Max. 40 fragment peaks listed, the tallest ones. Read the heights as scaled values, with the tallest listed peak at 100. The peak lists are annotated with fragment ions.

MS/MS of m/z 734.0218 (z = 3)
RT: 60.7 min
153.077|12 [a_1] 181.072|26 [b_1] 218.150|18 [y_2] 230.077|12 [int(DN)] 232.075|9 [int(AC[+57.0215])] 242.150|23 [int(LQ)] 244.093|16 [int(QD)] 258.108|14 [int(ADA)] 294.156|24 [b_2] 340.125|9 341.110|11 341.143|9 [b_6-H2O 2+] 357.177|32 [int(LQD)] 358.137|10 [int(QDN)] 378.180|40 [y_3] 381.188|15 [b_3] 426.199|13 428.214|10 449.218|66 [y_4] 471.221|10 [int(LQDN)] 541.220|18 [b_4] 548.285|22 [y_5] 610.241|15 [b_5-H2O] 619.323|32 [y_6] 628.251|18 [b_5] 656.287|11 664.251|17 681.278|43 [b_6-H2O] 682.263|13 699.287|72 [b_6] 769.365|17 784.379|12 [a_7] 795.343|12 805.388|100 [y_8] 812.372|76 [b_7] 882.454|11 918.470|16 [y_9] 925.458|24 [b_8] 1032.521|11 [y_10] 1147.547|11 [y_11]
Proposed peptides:
  [+43.0058]-HLSC[+57.0215]SALLQDNIADAVAC[+57.0215]AK	99%
PTMs: carbamylation on the N-terminus, carbamidomethylation on C4 and carbamidomethylation on C18 | Formula: C90H150N28O32S2 | Theoretical neutral mass: 2199.0412 Da | Precursor error: +1.1 ppm | Share of listed intensity explained: 87% | Cleavages seen: 17 of 19 | Protein: Lysozyme C (LYZ, P61626) | Residues: 96-115 | Species: Homo sapiens | Measured neutral mass: 2199.044 Da | Order taken from the database: A13-D14, A19-K20

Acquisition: Sample from Homo sapiens. Recorded for this sample: clinical group: histologically normal; time: adult; material: monocytes; extract: basic reversed-phase peptide fractionation; method: basic reversed-phase fractionation, LTQ Orbitrap Elite; fraction: 14. Frag. method: HCD.